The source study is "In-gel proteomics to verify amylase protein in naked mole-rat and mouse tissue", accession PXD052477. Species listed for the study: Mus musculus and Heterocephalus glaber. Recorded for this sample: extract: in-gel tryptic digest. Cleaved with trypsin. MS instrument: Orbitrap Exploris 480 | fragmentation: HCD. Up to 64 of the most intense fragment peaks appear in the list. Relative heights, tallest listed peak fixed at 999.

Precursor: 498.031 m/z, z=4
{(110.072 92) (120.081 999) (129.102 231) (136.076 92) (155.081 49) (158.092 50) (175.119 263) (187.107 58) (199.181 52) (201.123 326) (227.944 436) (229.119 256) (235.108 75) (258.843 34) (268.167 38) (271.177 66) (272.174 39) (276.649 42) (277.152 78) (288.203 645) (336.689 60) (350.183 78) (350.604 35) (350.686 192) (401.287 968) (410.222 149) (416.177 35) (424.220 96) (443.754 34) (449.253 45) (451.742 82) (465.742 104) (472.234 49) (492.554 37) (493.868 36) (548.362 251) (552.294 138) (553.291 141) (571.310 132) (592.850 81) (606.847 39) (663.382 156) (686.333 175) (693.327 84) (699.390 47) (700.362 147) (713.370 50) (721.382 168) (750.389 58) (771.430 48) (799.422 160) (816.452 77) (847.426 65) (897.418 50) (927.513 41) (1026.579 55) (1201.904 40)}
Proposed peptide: DLVKDDIKVSVNDFIIR
ID confidence: 0.99
Mods: none | Formula: C89H149N23O28 | Share of listed intensity explained: 61% | Bonds covered: 12 of 16 | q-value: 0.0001 | Source protein: Pyruvate dehydrogenase protein X component, mitochondrial (Pdhx, Q8BKZ9) | Location: 318-334 | Protein's organism: Mus musculus
Ions assigned:
* 120.08 = immonium F
* 158.09 = y1-NH3
* 175.12 = y1
* 187.11 = int. VS
* 201.12 = a2
* 229.12 = b2
* 271.18 = y2-NH3
* 277.15 = b5-H2O(2+)
* 288.20 = y2
* 401.29 = y3
* 416.18 = int. SVND
* 548.36 = y4
* 571.31 = b5
* 606.85 = b11(2+)
* 663.38 = y5
* 686.33 = b6
* 721.38 = b13(2+)
* 771.43 = a7
* 799.42 = b7
* 927.51 = b8
* 1026.58 = b9